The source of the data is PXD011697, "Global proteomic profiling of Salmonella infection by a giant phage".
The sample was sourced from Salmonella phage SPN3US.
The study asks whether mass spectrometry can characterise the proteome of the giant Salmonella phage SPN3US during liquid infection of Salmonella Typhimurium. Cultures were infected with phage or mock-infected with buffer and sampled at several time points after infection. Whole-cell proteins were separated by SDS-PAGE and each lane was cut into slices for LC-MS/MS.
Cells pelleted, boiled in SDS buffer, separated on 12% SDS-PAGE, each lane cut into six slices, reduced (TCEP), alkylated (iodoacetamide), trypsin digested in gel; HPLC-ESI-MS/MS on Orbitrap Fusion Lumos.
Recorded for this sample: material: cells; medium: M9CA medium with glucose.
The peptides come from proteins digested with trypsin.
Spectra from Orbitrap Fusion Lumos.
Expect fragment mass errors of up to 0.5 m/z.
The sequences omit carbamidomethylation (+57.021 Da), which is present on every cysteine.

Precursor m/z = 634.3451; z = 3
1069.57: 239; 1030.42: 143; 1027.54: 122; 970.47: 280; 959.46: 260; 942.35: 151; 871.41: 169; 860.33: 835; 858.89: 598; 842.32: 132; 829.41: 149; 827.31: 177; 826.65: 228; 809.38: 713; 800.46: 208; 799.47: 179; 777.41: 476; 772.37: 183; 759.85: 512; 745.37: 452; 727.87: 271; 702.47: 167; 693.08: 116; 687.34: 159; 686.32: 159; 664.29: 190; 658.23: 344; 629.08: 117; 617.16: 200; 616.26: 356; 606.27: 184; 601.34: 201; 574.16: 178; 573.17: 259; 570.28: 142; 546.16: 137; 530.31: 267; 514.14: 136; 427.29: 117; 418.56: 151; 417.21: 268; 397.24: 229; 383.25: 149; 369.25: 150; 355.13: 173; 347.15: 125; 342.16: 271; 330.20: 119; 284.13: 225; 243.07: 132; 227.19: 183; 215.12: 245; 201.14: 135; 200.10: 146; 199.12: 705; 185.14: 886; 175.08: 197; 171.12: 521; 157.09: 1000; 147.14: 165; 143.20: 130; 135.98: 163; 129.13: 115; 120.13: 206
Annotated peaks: y1 = 175.08; y3 = 417.21; y4 = 530.31; y5 = 601.34; y6 = 658.23; y7 = 745.37; y8 = 860.33; y9 = 959.46; y10 = 1030.42; b2 = 227.19; b3 = 342.16; b7 = 772.37; b8 = 871.41; b14^2+ = 686.32; b16^2+ = 799.47; y1-18 = 157.09; a2 = 199.12; a4 = 427.29
First choice: LIDITTDVAVDSGALLER
Confidence: confident, 99%
Molecular formula: C82H141N21O30
Calculated monoisotopic mass: 1900.0153 Da
Error: -1.0 ppm
Backbone bonds with an ion: 13 of 17
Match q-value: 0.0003
Observed mass: 1900.013 Da
Stretches of unproven order: I4-D7